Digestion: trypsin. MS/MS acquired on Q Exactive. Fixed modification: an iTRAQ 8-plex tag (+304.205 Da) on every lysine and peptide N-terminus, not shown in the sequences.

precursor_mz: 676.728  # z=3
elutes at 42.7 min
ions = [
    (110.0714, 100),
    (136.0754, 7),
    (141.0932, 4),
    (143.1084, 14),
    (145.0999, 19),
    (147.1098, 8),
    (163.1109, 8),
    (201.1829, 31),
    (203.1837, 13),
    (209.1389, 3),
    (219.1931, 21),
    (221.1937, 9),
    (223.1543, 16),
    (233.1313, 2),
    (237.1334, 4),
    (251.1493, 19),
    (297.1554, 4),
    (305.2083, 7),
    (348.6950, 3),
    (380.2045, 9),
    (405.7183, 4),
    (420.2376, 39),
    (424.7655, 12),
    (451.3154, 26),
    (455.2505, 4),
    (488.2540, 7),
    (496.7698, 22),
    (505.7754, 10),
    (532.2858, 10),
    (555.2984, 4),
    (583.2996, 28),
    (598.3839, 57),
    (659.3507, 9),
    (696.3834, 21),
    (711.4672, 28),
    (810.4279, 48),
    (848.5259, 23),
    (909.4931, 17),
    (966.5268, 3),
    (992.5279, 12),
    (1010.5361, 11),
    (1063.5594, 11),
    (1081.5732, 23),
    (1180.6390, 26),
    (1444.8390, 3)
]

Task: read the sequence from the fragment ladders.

A precursor at m/z 676.728 with charge 3+ means a neutral mass of 2027.162 Da.

The y series goes from the C-terminus, and its starting value is water plus a proton (19.018):
y1 451.3154: +432.2976 = K(+304.21)
y2 598.3839: +147.0685 = F
y3 711.4672: +113.0833 = L/I
y4 848.5259: +137.0587 = H
From the end of the y ladder to the whole peptide (MH+): 1179.64 = a stretch that the mass alone does not identify

b ladder as read from the N-terminus, with a proton (1.007) as the base:
b1 420.2376: +419.2303 = D with the terminal +304.21
b2 583.2996: +163.0620 = Y
b3 696.3834: +113.0838 = L/I
b4 810.4279: +114.0445 = N
b5 909.4931: +99.0652 = V
b6 1010.5361: +101.0430 = T
b7 1081.5732: +71.0371 = A
b8 1180.6390: +99.0658 = V

The matching sequence is DYLNVTAVHLFK, which has a calculated mass of 2027.167 Da. Caveat: nothing in these steps tells L from I.

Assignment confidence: confident
Marked peaks: imm. H at 110.0714, imm. Y at 136.0754, int(VH-CO) at 209.1389, int(HL-CO) at 223.1543, int(VH) at 237.1334, int(HL) at 251.1493, intact tag at 305.2083, b1 at 420.2376, y4^2 at 424.7655, y1 at 451.3154, b2 at 583.2996, y2 at 598.3839, b9^2 at 659.3507, b3 at 696.3834, y3 at 711.4672, b4 at 810.4279, y4 at 848.5259, b5 at 909.4931, b6-H2O at 992.5279, b6 at 1010.5361, b7-H2O at 1063.5594, b7 at 1081.5732, b8 at 1180.6390